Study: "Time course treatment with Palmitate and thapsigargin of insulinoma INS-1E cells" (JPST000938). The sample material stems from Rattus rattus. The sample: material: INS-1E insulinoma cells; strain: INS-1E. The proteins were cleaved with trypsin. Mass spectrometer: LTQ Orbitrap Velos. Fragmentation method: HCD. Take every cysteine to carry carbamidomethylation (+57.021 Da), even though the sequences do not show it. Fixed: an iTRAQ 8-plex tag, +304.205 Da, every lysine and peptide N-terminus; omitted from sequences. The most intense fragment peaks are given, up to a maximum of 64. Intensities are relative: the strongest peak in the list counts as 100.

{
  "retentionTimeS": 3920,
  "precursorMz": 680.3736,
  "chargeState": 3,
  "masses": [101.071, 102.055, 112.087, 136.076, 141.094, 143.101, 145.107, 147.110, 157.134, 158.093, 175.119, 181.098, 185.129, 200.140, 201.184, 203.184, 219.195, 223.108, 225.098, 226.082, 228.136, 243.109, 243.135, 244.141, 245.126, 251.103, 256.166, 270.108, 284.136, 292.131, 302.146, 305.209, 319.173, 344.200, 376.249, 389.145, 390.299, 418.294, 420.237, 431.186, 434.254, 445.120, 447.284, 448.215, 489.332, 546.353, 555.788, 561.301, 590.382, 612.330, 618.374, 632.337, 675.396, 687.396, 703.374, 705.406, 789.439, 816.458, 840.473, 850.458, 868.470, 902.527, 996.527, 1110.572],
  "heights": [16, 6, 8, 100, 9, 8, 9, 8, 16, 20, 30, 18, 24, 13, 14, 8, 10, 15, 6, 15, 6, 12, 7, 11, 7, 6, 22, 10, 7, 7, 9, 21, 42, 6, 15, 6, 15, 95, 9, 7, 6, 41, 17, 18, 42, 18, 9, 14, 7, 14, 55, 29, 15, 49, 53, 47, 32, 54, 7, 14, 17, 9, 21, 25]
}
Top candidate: IAESYQNILAAIEGSR
Match confidence: high
Modified residues: only the fixed ones | Calculated mass: 2038.1002 Da | Error: -0.6 ppm | Explained intensity: 75%
Matched peaks: Y immonium (136.076), b(1) (418.294), b(3) (618.374), y(8) (816.458), y(7) (703.374), b(4)-H2O (687.396), b(4) (705.406), y(3) (319.173), b(2) (489.332), y(1) (175.119), y(6) (632.337), b(7) (1110.572), int. LA (185.129), int. LAA (256.166), whole tag (305.209), b(6) (996.527), y(1)-NH3 (158.093), y(4) (448.215), b(5) (868.470), Q immonium (101.071), int. LA-CO (157.134), a(1) (390.299), int. SY-CO (223.108), y(5) (561.301), b(5)-H2O (850.458), int. NI-CO (200.140), int. QN (243.109), y(2)-H2O (244.141), y(3)-NH3 (302.146), R-NH3 immonium (112.087), a(5) (840.473), int. YQ (292.131), int. IE (243.135), y(2)-NH3 (245.126), a(3) (590.382), y(4)-NH3 (431.186), int. NI (228.136), int. SY (251.103), E immonium (102.055)